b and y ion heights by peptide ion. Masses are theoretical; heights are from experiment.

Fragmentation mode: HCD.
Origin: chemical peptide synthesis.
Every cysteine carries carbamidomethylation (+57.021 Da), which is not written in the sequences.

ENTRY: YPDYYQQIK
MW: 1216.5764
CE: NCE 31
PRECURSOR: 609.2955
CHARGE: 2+
peak_mz, height, annotation
147.113, 100, y1
260.197, 39, y2
261.123, 11, b2
340.192, 2, y5^2+
376.150, 16, b3
388.255, 11, y3
479.237, 11, y7^2+
516.314, 14, y4
527.764, 40, y8^2+
539.214, 5, b4
679.377, 14, y5
830.336, 4, b6
842.441, 28, y6
957.468, 27, y7
1054.520, 23, y8
END

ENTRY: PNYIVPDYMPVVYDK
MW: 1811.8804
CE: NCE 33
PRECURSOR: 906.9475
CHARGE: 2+
peak_mz, height, annotation
147.113, 4, y1
212.103, 63, b2
262.140, 4, y2
375.166, 100, b3
425.203, 11, y3
488.250, 32, b4
524.271, 10, y4
587.319, 7, b5
613.792, 1, y10^2+
623.340, 1, y5
663.326, 2, y11^2+
720.393, 45, y6
851.433, 6, y7
962.462, 1, b8
1014.496, 8, y8
1093.502, 1, b9
1129.523, 3, y9
1226.576, 54, y10
1289.623, 1, b11
1325.645, 13, y11
1438.729, 3, y12
1601.792, 2, y13
END

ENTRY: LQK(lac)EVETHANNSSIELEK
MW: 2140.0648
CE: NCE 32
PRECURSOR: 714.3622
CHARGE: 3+
peak_mz, height, annotation
147.113, 50, y1
242.150, 100, b2
276.155, 22, y2
286.158, 2, b4^2+
389.239, 11, y3
442.266, 30, b3
517.262, 3, y9^2+
518.282, 13, y4
571.309, 13, b4
611.807, 1, b10^2+
621.310, 13, y11^2+
631.366, 7, y5
668.828, 3, b11^2+
670.377, 1, b5
671.833, 18, y12^2+
712.344, 1, b12^2+
718.398, 7, y6
736.355, 18, y13^2+
755.860, 1, b13^2+
785.889, 36, y14^2+
805.430, 4, y7
850.410, 20, y15^2+
900.467, 5, b7
919.473, 7, y8
950.468, 57, y16^2+
1014.498, 2, y17^2+
1033.516, 14, y9
1104.553, 18, y10
1241.612, 9, y11
1342.660, 3, y12
END